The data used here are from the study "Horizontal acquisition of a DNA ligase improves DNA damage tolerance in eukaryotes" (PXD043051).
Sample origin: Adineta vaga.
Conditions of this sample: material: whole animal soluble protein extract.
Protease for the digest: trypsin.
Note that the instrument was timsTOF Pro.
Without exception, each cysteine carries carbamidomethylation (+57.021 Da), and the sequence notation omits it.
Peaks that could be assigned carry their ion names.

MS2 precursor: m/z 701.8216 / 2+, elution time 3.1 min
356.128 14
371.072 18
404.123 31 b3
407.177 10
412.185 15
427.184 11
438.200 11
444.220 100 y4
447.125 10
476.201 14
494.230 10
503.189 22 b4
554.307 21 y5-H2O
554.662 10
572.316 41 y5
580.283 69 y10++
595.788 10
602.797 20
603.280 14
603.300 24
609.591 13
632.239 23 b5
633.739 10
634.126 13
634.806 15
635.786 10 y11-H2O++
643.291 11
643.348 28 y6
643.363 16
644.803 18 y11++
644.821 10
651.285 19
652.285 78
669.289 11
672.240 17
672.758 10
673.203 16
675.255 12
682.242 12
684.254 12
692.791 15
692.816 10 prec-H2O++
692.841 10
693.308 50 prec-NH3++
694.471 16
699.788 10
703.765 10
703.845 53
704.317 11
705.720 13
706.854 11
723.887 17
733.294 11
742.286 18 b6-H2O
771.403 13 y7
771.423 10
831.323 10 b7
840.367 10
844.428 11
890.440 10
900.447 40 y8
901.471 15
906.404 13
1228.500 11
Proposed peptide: NECVEQAKPGDR
Estimated probability: 99%
Could also be: none
PTMs: only the fixed ones
Formula: C55H91N19O22S
Monoisotopic mass: 1401.6307 Da
Error: -1.4 ppm
Share of listed intensity explained: 41%
Bond coverage: 8 of 11
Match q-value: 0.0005
Order not fixed by the main ion series: P9-R12